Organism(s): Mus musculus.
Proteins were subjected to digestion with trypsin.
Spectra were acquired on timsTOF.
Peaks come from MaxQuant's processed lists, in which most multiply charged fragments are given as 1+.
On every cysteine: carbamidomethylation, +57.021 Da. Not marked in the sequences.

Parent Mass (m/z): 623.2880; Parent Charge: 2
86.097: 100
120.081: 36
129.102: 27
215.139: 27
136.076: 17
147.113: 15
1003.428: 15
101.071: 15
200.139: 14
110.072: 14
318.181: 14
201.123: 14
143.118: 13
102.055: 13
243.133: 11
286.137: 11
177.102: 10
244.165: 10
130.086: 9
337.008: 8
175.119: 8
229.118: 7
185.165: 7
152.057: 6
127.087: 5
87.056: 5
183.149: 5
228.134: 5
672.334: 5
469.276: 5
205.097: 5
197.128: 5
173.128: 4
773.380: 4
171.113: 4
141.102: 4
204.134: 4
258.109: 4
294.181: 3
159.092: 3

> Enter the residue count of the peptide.
Residue count: 11.

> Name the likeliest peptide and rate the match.
1. LEDDTSGSFFK (prob. 99%)

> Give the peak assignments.
147.113 y1, 294.181 y2, 672.334 y6, 773.380 y7, 1003.428 y9, 243.133 b2, 129.102 y1-H2O, 130.086 y1-NH3, 215.139 a2, 86.097 Imm-L/I, 102.055 Imm-E, 120.081 Imm-F

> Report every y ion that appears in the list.
y1, y2, y6, y7 and y9.

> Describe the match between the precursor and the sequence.
The deviation from the calculated m/z of 623.2853 is +4.3 ppm.